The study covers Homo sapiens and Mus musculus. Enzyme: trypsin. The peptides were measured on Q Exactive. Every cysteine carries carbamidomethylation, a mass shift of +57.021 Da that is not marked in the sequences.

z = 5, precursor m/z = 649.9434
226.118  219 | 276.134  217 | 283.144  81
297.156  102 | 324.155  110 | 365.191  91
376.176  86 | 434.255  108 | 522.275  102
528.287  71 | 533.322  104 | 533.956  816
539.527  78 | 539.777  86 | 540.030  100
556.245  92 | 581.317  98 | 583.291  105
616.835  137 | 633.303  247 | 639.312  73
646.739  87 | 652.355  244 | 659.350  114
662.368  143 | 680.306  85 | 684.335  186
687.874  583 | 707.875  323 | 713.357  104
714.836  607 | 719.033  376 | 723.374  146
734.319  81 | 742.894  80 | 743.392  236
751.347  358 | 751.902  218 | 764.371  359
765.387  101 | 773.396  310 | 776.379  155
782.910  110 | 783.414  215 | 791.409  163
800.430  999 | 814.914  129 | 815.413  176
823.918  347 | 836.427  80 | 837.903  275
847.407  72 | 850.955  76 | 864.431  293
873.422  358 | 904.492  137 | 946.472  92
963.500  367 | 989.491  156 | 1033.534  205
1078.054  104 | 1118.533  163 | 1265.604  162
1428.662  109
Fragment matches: 434.255: y3 +MKR, 533.322: y4 +V, 662.368: y5 +E, 791.409: y6 +E, 904.492: y7 +L, 1033.534: y8 +E, 581.317: y9^2 +K, 616.835: y10^2 +A, 652.355: y11^2 +A, 687.874: y12^2 +A, 751.902: y13^2 +Q, 800.430: y14^2 +P, 533.956: y14^3, 850.955: y15^2 +T, 1078.054: y19^2, 719.033: y19^3, 365.191: b3 +INH, 680.306: b6 +SNN, 751.347: b7 +A, 376.176: b7^2, 864.431: b8 +I, 963.500: b9 +V, 707.875: b13^2, 773.396: b14^2 +M, 823.918: b15^2 +T, 742.894: y13-18^2, 743.392: y13-17^2, 734.319: b7-17, 847.407: b8-17, 946.472: b9-17, 814.914: b15-18^2, 815.413: b15-17^2, 226.118: internal PQ, 297.156: internal PQA, 324.155: internal PPE, 556.245: internal PPEMT
Sequence: INHSNNAIVKPPEMTPQAAAKELEEVMKR
Match confidence: 99%
Close rivals: none
Modified residues: none | Molecular formula: C139H233N41O44S2 | Theoretical neutral mass: 3244.6697 Da | Cleavages seen: 20 of 28 | Observed mass: 3244.681 Da | Residues the ladder does not order: I1-H3, S4-N6, P11-E13, M27-R29
Probable second peptide in the scan: GFAFVYFENVDDAKEAK [z=3] - 276.134: b3, 776.379: y7, 989.491: y9, 1118.533: y10, 1265.604: y11, 1428.662: y12